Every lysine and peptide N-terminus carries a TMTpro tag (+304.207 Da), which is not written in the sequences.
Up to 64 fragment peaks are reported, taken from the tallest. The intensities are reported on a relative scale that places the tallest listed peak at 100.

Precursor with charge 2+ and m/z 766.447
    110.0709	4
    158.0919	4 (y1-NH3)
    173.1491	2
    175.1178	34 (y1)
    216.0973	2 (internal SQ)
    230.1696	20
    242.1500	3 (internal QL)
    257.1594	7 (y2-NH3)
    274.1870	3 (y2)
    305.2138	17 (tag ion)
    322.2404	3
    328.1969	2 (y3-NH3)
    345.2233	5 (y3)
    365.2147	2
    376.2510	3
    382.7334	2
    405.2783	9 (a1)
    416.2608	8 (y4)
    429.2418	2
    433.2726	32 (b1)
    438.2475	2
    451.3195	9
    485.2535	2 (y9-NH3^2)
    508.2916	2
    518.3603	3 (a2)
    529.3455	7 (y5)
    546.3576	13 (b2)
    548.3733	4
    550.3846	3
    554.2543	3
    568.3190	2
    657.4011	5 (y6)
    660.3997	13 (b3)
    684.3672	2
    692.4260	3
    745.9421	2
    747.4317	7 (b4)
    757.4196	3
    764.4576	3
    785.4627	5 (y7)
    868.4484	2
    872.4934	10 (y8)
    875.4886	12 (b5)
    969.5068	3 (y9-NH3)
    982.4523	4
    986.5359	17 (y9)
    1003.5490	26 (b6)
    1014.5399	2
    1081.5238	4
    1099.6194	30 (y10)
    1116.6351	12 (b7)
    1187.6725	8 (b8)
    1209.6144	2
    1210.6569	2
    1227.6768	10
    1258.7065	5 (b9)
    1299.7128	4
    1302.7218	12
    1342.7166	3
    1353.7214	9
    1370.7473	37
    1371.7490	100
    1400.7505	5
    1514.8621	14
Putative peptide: QLNSQQLAAVR
Probability: 99%
Alternatives: -
Mods: only the fixed ones | Backbone bonds with an ion: 10 of 10 | Source protein: Neurobeachin like 1 (Nbeal1, E9PYP2) | Location: 1758-1768 | Organism: Mus musculus | Measured neutral mass: 1530.879 Da | Order not shown by the fragments: none

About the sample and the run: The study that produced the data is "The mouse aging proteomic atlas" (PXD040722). The sample comes from Mus musculus. Conditions of this sample: strain: C57BL/6J; genotype: wild type; mixed in run: ages 6, 15, 24 and 30 months. Digest: trypsin. The measurements were made on Orbitrap Fusion Lumos.